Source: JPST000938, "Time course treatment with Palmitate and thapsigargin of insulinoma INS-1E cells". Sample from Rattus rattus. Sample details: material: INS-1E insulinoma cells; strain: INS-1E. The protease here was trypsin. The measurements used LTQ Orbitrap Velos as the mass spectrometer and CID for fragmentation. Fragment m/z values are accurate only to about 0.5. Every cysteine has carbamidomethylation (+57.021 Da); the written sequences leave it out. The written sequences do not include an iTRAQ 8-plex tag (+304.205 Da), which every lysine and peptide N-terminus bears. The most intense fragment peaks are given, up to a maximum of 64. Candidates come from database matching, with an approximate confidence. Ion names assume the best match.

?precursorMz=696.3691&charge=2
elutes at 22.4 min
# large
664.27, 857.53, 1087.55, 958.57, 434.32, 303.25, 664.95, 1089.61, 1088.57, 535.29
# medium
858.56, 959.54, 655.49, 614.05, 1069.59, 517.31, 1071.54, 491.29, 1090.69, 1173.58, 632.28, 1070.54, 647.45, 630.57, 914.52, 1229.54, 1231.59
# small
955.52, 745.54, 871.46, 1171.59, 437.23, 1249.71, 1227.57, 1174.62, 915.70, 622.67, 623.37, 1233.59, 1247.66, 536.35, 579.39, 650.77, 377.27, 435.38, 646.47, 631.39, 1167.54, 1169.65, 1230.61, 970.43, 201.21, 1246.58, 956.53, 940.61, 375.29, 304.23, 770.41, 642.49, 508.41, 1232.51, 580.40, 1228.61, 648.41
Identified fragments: 303.25 y(3) +AGR | 647.45 y(6) +TQD | 857.53 y(8) +PL | 958.57 y(9) +T | 434.32 b(1) +E | 535.29 b(2) +T | 632.28 b(3) +P | 745.54 b(4) +L | 1089.61 b(7) +TQD | 940.61 y(9)-H2O | 517.31 b(2)-H2O | 1071.54 b(7)-H2O | 435.38 b(1) 13C | 536.35 b(2) 13C | 648.41 y(6) 13C | 858.56 y(8) 13C | 959.54 y(9) 13C | 1090.69 b(7) 13C
Putative IDs:
#1 ETPLTQDAGR (confidence 0.90)
Error: -8.8 ppm; Intensity explained: 44%; Bonds covered: 5 of 9; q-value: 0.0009; Precursor neutral mass: 1390.724 Da; Stretches of unproven order: T5-D7, A8-R10